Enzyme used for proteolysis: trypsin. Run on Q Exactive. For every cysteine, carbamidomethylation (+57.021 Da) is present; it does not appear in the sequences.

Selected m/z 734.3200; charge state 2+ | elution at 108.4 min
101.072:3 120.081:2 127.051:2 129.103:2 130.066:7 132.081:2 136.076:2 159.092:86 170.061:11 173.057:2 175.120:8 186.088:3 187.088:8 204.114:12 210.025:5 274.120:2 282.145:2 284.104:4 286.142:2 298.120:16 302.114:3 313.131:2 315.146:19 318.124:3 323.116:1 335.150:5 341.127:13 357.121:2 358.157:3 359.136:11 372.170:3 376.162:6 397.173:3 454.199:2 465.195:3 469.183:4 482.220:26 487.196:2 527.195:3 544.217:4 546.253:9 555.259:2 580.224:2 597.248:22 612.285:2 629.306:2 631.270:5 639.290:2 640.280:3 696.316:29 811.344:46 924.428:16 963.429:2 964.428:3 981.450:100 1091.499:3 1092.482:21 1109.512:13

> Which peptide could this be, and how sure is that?
GDWQGLDVDFCR [very strong, 99%]

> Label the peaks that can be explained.
175.120 y1, 335.150 y2, 482.220 y3, 597.248 y4, 696.316 y5, 811.344 y6, 924.428 y7, 981.450 y8, 1109.512 y9, 555.259 y9++, 173.057 b2, 359.136 b3, 487.196 b4, 544.217 b5, 318.124 y2-NH3, 465.195 y3-NH3, 580.224 y4-NH3, 397.173 y6-H2O++, 964.428 y8-NH3, 1091.499 y9-H2O, 1092.482 y9-NH3, 546.253 y9-H2O++, 341.127 b3-H2O, 469.183 b4-H2O, 527.195 b5-NH3, 639.290 b6-H2O, 640.280 b6-NH3, 186.088 int. QG, 274.120 int. DW-CO, 286.142 int. GLD, 302.114 int. DW, 315.146 int. WQ, 372.170 int. WQG, 101.072 imm. Q, 120.081 imm. F, 159.092 imm. W

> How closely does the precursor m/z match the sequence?
Expected m/z 734.3197; deviation +0.4 ppm.

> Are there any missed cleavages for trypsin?
Zero.